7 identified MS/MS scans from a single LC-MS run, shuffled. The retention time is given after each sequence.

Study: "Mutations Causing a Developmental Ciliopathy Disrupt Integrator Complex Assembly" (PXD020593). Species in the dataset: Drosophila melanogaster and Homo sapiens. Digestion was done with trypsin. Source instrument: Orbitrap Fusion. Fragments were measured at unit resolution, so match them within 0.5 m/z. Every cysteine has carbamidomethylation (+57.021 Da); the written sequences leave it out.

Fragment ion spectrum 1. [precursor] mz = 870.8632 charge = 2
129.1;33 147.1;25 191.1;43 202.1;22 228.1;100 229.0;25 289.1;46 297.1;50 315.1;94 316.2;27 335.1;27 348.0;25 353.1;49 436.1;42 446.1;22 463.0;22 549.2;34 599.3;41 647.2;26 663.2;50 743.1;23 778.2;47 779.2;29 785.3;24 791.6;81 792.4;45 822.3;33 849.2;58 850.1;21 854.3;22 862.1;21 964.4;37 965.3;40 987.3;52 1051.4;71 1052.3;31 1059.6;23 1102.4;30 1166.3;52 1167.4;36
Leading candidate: LNSMEDSDADNLM[Oxidation]NR
Confidence: very high
Assigned peaks: 228.1 b2, 289.1 y2, 297.1 b3-H2O, 315.1 b3, 436.1 y3, 446.1 b4, 549.2 y4, 663.2 y5, 778.2 y6, 779.2 y6 M+1, 849.2 y7, 850.1 y7 M+1, 862.1 precursor-H2O^2, 964.4 y8, 1051.4 y9, 1052.3 y9 M+1, 1166.3 y10, 1167.4 y10 M+1
Elution time: 15.6 minutes

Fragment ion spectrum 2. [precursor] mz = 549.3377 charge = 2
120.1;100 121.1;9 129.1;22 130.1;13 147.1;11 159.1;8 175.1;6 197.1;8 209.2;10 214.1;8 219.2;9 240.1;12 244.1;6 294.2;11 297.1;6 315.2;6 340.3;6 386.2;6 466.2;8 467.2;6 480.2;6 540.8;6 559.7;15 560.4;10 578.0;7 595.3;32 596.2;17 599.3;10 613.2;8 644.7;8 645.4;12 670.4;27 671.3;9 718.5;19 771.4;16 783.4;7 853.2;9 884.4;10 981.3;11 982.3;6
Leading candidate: VNTIATLLPR
Confidence: very high
Assigned peaks: 175.1 y1, 197.1 b2-NH3, 214.1 b2, 297.1 b3-H2O, 315.2 b3, 480.2 y4-H2O, 599.3 y5, 670.4 y6, 671.3 y6 M+1, 783.4 y7, 884.4 y8
Elution time: 24.2 minutes

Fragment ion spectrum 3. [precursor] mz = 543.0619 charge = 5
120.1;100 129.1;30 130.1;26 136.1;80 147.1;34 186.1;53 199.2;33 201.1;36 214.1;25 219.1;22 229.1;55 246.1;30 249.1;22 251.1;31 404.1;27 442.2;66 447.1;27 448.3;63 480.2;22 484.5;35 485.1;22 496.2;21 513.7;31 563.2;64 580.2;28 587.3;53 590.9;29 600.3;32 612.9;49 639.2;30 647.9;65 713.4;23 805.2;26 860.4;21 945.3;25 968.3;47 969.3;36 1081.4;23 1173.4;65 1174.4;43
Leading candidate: LDDVHPFYADLMNVLYDKDHYK
Confidence: very high
Assigned peaks: 120.1 Imm-F, 129.1 y1-H2O, 136.1 Imm-Y, 147.1 y1, 201.1 a2, 229.1 b2, 447.1 y3, 485.1 y7^2 or b8-H2O^2, 513.7 y12^3, 580.2 b5, 587.3 b10^2, 590.9 y9^2, 647.9 y10^2, 713.4 y11^2, 805.2 y6, 945.3 b16-H2O^2 or b16-NH3^2, 968.3 y7, 969.3 y7 M+1, 1081.4 y8, 1173.4 b10, 1174.4 b10 M+1
Elution time: 30.0 minutes

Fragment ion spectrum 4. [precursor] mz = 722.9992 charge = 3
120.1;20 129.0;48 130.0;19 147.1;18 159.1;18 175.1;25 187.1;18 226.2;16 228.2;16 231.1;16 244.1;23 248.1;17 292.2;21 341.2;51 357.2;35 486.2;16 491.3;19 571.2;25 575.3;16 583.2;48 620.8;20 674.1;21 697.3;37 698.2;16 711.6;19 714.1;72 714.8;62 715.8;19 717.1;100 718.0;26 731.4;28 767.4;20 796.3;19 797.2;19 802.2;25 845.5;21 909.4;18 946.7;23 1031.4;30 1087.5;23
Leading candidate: QFDDQPMHCVLVNPHSSR
Confidence: very high
Assigned peaks: 120.1 Imm-F, 175.1 y1, 248.1 a2, 292.2 y5^2, 486.2 y4, 571.2 b9-H2O^2, 583.2 y5, 620.8 b10-H2O^2, 697.3 y6, 698.2 y6 M+1, 717.1 precursor-H2O^3, 731.4 b6, 767.4 y13^2, 796.3 y7, 909.4 y8, 946.7 y16^2
Elution time: 17.6 minutes

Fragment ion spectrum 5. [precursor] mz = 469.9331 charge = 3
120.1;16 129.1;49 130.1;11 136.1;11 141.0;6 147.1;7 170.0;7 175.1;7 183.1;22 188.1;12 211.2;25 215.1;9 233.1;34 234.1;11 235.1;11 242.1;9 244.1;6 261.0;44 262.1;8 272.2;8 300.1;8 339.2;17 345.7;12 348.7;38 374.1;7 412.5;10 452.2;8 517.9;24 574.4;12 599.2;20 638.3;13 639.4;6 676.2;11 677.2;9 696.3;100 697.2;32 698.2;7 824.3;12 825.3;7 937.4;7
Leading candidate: MELPLKPPVMPR
Confidence: very high
Assigned peaks: 175.1 y1, 233.1 a2, 261.0 b2, 272.2 y2, 300.1 y5^2, 345.7 y9^3, 348.7 y6^2, 374.1 b3, 412.5 y7^2, 517.9 y9^2, 574.4 y10^2, 599.2 y5, 696.3 y6, 697.2 y6 M+1, 824.3 y7, 825.3 y7 M+1, 937.4 y8
Elution time: 24.3 minutes

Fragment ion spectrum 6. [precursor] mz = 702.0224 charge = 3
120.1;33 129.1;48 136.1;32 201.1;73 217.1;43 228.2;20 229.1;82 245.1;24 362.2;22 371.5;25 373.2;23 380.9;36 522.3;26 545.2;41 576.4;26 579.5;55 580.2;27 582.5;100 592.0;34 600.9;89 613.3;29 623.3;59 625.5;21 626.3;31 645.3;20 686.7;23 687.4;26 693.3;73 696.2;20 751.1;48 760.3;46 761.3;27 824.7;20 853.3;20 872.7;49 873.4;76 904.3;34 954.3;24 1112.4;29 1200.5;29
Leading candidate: DIMPFKGDPETLHTFISR
Confidence: very high
Assigned peaks: 120.1 Imm-F, 201.1 a2, 229.1 b2, 245.1 y2-NH3, 380.9 y6^2, 522.3 y4, 582.5 y15^3, 600.9 y10^2, 623.3 y5, 626.3 y16^3, 686.7 y12^2, 696.2 precursor-H2O^3, 751.1 y13^2, 760.3 y6, 761.3 y6 M+1, 824.7 y14^2, 872.7 y15^2, 873.4 y7, 904.3 b8, 1112.4 b10-H2O, 1200.5 y10
Elution time: 26.6 minutes

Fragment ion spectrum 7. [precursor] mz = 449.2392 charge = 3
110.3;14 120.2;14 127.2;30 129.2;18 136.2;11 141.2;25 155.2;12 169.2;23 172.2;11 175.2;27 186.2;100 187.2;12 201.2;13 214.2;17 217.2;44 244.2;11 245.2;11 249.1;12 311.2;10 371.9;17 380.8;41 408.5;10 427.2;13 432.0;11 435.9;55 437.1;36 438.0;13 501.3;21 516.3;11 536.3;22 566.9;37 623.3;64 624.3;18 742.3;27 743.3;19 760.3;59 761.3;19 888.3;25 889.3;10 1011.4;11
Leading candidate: NVMLQHSVYVR
Confidence: very high
Assigned peaks: 110.3 Imm-H, 136.2 Imm-Y, 175.2 y1, 186.2 a2, 214.2 b2, 371.9 y6-H2O^2, 380.8 y6^2, 435.9 y7-H2O^2, 501.3 y8^2, 536.3 y4, 566.9 y9^2, 623.3 y5, 624.3 y5 M+1, 760.3 y6, 761.3 y6 M+1, 888.3 y7, 889.3 y7 M+1
Elution time: 15.6 minutes